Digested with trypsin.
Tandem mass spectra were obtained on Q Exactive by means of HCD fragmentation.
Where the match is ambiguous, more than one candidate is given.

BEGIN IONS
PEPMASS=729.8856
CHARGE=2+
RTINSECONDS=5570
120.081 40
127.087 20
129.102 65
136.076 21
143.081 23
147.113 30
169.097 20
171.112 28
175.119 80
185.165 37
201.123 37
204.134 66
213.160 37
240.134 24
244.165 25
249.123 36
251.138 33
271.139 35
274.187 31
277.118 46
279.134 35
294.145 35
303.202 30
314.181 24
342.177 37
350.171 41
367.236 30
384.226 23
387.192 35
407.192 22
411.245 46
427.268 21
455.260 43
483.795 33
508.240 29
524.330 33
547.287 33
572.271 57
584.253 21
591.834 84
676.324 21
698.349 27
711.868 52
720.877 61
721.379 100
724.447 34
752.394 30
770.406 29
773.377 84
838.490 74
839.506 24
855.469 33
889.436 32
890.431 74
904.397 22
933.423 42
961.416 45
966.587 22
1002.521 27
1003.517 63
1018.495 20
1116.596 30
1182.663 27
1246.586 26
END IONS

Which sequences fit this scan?
FETDKNSLLHVR
ID confidence: confident
Alternative assignments: none close

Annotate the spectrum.
- 120.08: immonium F
- 175.12: y1
- 249.12: a2
- 274.19: y2
- 277.12: b2
- 350.17: a3
- 411.25: y3
- 483.80: y8^2
- 524.33: y4
- 591.83: y10^2
- 720.88: p-18^2
- 721.38: p-17^2
- 724.45: y6
- 838.49: y7
- 966.59: y8
- 1182.66: y10

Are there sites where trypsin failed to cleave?
Yes; the enzyme missed 1, after K5.